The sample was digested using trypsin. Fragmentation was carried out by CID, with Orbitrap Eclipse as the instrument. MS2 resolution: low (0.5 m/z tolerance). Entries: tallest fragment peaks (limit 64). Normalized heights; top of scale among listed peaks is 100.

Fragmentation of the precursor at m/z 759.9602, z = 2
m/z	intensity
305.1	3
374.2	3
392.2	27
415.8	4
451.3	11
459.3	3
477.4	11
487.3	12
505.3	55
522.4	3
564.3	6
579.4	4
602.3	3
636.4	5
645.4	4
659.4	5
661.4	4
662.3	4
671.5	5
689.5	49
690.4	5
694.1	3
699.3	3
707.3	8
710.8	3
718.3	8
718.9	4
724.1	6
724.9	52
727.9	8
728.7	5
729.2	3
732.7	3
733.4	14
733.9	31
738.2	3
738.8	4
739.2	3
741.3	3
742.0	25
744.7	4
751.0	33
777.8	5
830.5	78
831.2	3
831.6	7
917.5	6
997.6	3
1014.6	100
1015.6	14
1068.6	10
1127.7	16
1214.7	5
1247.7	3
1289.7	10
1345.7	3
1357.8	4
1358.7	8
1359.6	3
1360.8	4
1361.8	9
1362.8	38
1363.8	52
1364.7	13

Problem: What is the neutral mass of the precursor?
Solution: The calculation (m/z − 1.00728) × 2 returns 1517.906 Da.

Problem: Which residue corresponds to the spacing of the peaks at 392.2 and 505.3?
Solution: For a gap of 113.1, the match is leucine or isoleucine (L/I), with residue mass 113.1.

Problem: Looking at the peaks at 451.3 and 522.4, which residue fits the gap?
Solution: That is a gap of 71.1, so it matches alanine (A) (residue mass 71.0).

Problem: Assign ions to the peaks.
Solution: y1 451.3, y2 522.4, y3 579.4, y4 636.4, y5 733.4, y6 830.5, y6^2+ 415.8, y7 917.5, y7^2+ 459.3, y8 1014.6, y9 1127.7, y9^2+ 564.3, b1 392.2, b2 505.3, b3 602.3, b4 689.5, b9 1068.6, b2-H2O 487.3, b4-H2O 671.5, a2 477.4, a4 661.4, precursor-H2O^2+ 751.0, b4 iso1 690.4, y8 iso1 1015.6

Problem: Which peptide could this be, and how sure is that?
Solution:
- [TMTpro]-SLPSPPGGAK[TMTpro]: 99%

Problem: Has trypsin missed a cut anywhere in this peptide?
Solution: The peptide contains none.